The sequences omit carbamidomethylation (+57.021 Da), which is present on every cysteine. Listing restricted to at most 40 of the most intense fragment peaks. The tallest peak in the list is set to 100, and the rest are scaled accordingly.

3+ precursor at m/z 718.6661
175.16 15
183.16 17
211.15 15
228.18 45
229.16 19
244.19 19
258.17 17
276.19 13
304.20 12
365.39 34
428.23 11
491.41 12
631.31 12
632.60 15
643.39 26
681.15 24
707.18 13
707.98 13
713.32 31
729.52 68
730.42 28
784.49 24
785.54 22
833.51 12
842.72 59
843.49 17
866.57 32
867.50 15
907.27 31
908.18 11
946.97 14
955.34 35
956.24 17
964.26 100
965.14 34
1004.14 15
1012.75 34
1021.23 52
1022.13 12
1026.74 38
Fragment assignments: 175.16 is y1+ +R, 304.20 is y2+ +E, 632.60 is y5+ +TLN, 729.52 is y6+ +P, 365.39 is y6++, 866.57 is y7+ +H, 842.72 is y14++, 907.27 is y15++ +E, 964.26 is y16++ +N, 643.39 is y16+++, 1021.23 is y17++ +N, 681.15 is y17+++, 228.18 is b2+ +IN, 833.51 is y14-H2O++, 211.15 is b2-NH3+, 491.41 is y8++ or y12+++, 730.42 is y6+ isotope, 867.50 is y7+ isotope
Peptide: INNEDN[Ammonia-loss]SQFKDHPTLNER
Conf.: uncertain
Next best: INNEDNSQ[Ammonia-loss]FKDHPTLNER - outside chance
Neutral mass: 2152.976 Da

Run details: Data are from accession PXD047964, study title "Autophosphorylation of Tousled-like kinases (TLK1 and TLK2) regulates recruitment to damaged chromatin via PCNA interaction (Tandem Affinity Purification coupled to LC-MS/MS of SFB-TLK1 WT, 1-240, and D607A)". The sample was prepared from Homo sapiens. The sample: strain: HEK293T; material: cells; treatment: tandem affinity purification with SFB-TLK1 bait; extract: streptavidin and S-protein affinity purified complexes. The proteins were cleaved with trypsin. Instrument of acquisition: Orbitrap Fusion Lumos. Fragment tolerance: 0.5 m/z.